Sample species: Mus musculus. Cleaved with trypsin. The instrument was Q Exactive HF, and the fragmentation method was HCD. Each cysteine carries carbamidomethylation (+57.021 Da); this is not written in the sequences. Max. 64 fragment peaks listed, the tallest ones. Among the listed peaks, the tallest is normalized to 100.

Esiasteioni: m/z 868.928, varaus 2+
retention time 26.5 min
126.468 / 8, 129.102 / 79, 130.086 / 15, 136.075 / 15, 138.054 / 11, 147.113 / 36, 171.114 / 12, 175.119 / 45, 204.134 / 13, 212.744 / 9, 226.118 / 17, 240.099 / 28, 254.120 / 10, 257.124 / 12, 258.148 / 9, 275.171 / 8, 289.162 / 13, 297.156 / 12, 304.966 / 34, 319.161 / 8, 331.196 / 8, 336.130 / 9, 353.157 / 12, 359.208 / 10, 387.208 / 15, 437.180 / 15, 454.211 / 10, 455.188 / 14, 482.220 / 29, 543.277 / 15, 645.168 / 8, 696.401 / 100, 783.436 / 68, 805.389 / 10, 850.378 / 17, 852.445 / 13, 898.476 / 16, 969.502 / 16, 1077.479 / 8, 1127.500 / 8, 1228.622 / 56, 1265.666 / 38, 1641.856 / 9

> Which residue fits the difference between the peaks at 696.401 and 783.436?
Taking the difference yields 87.035, in agreement with serine (S), residue mass 87.032.

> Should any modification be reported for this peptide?
Yes, this peptide has deamidation on N9.

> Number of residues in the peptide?
It contains 17 residues.

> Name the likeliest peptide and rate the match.
QQNTPQAAN(deam)SPPNIGAK (confident, 99%)

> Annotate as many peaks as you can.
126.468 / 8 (unassigned), 129.102 / 79 (y1-H2O), 130.086 / 15 (y1-NH3), 136.075 / 15 (unassigned), 138.054 / 11 (unassigned), 147.113 / 36 (y1), 171.114 / 12 (int. IG), 175.119 / 45 (unassigned), 204.134 / 13 (unassigned), 212.744 / 9 (unassigned), 226.118 / 17 (int. PQ), 240.099 / 28 (b2-NH3), 254.120 / 10 (unassigned), 257.124 / 12 (b2), 258.148 / 9 (y3-NH3), 275.171 / 8 (y3), 289.162 / 13 (unassigned), 297.156 / 12 (int. PQA), 304.966 / 34 (unassigned), 319.161 / 8 (unassigned), 331.196 / 8 (unassigned), 336.130 / 9 (unassigned), 353.157 / 12 (b3-H2O), 359.208 / 10 (unassigned), 387.208 / 15 (unassigned), 437.180 / 15 (unassigned), 454.211 / 10 (b4-H2O), 455.188 / 14 (b4-NH3), 482.220 / 29 (unassigned), 543.277 / 15 (unassigned), 645.168 / 8 (unassigned), 696.401 / 100 (y7), 783.436 / 68 (y8), 805.389 / 10 (unassigned), 850.378 / 17 (unassigned), 852.445 / 13 (unassigned), 898.476 / 16 (y9), 969.502 / 16 (y10), 1077.479 / 8 (unassigned), 1127.500 / 8 (unassigned), 1228.622 / 56 (unassigned), 1265.666 / 38 (y13), 1641.856 / 9 (unassigned)

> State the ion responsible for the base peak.
Assignment for m/z 696.401: y7, i.e. the last 7 residues (PPNIGAK), charge 1+.

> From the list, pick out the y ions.
y1, y3, y7, y8, y9, y10 and y13.

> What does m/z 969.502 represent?
Identity of m/z 969.502: y10 - the last 10 residues (ANSPPNIGAK), charge 1+.

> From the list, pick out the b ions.
b2.